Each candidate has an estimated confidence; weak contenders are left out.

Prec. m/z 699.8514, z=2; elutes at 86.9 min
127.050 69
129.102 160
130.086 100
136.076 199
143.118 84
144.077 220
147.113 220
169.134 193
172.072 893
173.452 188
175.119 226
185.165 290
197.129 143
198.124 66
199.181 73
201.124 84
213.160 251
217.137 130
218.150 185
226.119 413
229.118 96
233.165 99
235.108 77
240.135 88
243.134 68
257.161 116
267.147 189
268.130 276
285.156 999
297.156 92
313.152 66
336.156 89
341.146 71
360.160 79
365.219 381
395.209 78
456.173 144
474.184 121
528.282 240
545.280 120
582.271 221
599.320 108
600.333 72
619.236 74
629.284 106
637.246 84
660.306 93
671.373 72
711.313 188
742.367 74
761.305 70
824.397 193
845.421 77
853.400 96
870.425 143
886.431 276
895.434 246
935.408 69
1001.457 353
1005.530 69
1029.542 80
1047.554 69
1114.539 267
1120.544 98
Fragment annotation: 147.113 [y1], 218.150 [y2], 365.219 [y3], 528.282 [y4], 599.320 [y5], 886.431 [y8], 1001.457 [y9], 1114.539 [y10], 172.072 [b2], 285.156 [b3], 129.102 [y1-H2O], 130.086 [y1-NH3], 201.124 [y2-NH3], 267.147 [b3-H2O], 268.130 [b3-NH3], 853.400 [b9-H2O], 144.077 [a2], 257.161 [a3], 229.118 [internal LD], 235.108 [internal AY], 336.156 [internal TAY], 136.076 [imm Y]
Suggested sequence: NGLLDGETAYFAK
Estimated confidence: 99%
Precursor error: +4.0 ppm
Share of listed intensity explained: 52%
Bond coverage: 9 of 12
Protein: MORN repeat protein (HMPREF0397_0542, D5RBF7)

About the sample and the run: The material is from Fusobacterium nucleatum subsp. nucleatum ATCC 23726. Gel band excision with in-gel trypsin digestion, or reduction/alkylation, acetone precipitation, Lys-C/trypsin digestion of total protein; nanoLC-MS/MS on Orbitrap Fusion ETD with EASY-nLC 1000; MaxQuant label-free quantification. Proteolytic enzyme: trypsin. The measurements used Orbitrap Fusion as the mass spectrometer and HCD for fragmentation.